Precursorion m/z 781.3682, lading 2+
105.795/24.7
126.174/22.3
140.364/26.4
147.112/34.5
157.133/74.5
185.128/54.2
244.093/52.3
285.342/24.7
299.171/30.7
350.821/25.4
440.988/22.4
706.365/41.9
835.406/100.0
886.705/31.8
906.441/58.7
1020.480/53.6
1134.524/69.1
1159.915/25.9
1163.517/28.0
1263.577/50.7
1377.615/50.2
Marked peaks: y7 (835.41), a2 (157.13), y10 (1134.52), y8 (906.44), b2 (185.13), y9 (1020.48), internal-NE (244.09), y11 (1263.58), y12 (1377.62), y6 (706.37), y1 (147.11), b3 (299.17)
Sequences that fit:
1) ALNENNAEESTEIK (prob. 0.99)
Theoretical neutral mass: 1560.7267 Da; Cleavages seen: 8 of 13; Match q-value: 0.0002; Protein match: YgeY family selenium metabolism-linked hydrolase (CPZ25_004560, A0A2A5TGH4); Protein positions: 222-235; Taxon: Eubacterium maltosivorans; Order taken from the database: A1-L2, E9-I13

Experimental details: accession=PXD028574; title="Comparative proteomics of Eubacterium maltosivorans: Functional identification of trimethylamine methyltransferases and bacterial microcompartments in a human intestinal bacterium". Species sampled: Eubacterium maltosivorans. Sample details: material: cells; medium: basal medium with 2.5 g/L peptone and 2.5 g/L yeast extract; time: late exponential phase. Digestion: trypsin. How were the spectra acquired? On Orbitrap Exploris 480, using HCD.